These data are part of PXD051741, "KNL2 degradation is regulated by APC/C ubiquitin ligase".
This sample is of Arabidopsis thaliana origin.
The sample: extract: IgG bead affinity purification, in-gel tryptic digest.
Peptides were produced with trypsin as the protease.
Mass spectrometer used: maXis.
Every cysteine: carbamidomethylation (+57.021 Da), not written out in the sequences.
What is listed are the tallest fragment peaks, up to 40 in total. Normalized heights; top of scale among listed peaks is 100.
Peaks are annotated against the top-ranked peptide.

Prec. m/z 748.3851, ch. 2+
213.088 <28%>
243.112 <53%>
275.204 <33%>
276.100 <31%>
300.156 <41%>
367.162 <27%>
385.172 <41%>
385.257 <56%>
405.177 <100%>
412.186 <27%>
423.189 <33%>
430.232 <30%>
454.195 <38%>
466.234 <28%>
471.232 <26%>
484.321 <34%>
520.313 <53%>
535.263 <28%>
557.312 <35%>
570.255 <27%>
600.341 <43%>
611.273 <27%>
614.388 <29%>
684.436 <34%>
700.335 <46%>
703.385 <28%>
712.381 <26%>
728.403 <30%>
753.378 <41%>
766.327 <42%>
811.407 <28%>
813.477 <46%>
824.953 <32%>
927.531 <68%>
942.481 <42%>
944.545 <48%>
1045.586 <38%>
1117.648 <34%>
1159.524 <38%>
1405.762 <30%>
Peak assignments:
ion	m/z
y4	430.232
y6 +LG	600.341
y7 +Q	728.403
y9 +VD	942.481
b4-H2O	423.189
Call: PLDDIVDQLGGPEK
Confidence: medium, 65%
Alternative assignments: something else - very low, 35%